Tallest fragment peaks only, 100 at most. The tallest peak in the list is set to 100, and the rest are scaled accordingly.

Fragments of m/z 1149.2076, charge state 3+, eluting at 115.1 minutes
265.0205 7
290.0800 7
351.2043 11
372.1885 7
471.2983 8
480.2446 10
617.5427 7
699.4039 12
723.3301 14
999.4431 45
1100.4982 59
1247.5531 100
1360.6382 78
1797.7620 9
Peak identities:
ion	m/z
y10	1247.5531
y11	1360.6382
y9	1100.4982
y8	999.4431
y6	723.3301
b6	699.4039
y3	351.2043
y4	480.2446
internal C(+57.02)E	290.0800
b3	372.1885
Interpretation: EKNITIVDDQGNEQLC(+57.02)EVLFTFENEEFGK (confidence 0.90)
Monoisotopic mass: 3444.6031 Da
Precursor mass error: -0.6 ppm
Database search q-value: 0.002
Protein match: UPF0473 protein YrzB (yrzB, O34828)
Position in protein: 5-33
Organism: Bacillus subtilis
Neutral mass: 3444.601 Da

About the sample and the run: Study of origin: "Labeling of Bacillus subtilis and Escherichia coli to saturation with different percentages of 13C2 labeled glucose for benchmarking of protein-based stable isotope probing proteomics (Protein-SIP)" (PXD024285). The study's record names Escherichia coli and Bacillus subtilis subsp. subtilis 6051-HGW. The sample: strain: ATCC 6051; material: cells; medium: Bacillus minimal medium with glucose; treatment: glucose-2-13C labeling; dose: 0% 13C2 glucose (natural abundance). Proteolytic enzyme: trypsin. Spectra were recorded on Q Exactive Plus using HCD fragmentation.